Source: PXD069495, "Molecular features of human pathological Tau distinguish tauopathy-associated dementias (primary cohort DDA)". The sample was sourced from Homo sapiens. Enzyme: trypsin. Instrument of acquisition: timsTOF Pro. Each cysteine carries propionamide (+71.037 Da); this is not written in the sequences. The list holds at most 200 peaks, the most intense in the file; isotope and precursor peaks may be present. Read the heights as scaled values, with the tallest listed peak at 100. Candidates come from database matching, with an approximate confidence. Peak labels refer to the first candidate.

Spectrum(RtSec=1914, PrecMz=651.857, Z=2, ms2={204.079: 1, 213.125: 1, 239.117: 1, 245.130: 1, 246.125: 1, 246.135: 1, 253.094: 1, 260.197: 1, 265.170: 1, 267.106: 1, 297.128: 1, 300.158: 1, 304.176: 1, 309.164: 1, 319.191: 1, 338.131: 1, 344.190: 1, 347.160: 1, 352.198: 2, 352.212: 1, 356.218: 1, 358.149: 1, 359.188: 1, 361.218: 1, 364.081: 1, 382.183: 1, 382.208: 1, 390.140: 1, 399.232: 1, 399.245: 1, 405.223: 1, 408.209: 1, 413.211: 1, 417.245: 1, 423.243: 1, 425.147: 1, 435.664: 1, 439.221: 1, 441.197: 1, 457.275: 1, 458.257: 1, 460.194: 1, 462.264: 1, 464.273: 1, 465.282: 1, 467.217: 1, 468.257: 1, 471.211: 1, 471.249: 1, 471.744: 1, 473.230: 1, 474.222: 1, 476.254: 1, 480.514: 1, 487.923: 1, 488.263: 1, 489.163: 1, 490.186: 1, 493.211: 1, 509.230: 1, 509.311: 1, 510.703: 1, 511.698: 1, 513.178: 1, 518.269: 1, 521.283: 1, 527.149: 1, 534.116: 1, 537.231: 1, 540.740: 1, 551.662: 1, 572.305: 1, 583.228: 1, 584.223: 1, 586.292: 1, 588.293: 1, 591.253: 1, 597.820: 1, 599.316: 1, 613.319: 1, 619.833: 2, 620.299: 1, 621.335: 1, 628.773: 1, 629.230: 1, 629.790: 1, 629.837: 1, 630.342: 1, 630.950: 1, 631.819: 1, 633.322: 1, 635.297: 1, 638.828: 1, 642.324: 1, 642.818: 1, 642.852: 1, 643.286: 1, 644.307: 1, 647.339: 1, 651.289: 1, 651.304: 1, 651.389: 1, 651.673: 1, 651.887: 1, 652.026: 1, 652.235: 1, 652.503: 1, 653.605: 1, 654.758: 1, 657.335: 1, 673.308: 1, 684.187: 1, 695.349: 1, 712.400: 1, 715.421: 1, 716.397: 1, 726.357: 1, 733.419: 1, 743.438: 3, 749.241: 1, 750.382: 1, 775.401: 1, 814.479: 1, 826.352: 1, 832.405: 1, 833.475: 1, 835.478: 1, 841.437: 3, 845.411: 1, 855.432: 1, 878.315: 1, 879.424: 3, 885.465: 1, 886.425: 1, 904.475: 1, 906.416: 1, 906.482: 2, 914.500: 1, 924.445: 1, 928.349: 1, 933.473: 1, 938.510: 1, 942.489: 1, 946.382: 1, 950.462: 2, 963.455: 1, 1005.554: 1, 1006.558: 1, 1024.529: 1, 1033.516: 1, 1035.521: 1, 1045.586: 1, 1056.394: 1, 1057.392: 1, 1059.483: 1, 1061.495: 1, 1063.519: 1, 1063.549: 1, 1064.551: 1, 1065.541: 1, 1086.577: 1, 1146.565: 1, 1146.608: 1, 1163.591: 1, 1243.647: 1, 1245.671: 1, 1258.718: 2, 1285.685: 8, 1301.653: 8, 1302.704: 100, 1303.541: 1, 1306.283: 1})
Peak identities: 361.218 y3 +VSR | 462.264 y4 +T | 904.475 y8 | 1033.516 y9 +E | 1146.608 y10 +L | 399.232 b3 +RLE | 599.316 b5 +AE | 300.158 b5^2+ | 712.400 b6 +L | 841.437 b7 +E | 942.489 b8 +T | 471.744 b8^2+ | 521.283 b9^2+ +V | 344.190 y3-NH3 | 408.209 y7-H2O^2+ | 382.208 b3-NH3 | 1024.529 b9-NH3 | 914.500 a8 | 642.852 precursor-H2O^2+ | 1302.704 precursor
What it could be:
1. RLEAELETVSR	90%
PTMs: none; Molecular formula: C54H95N17O20; Calculated mass: 1301.6939 Da; Intensity explained: 54%; Bonds covered: 8 of 10; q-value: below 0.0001; Protein's organism: Homo sapiens; Order taken from the database: A4-E5, S10-R11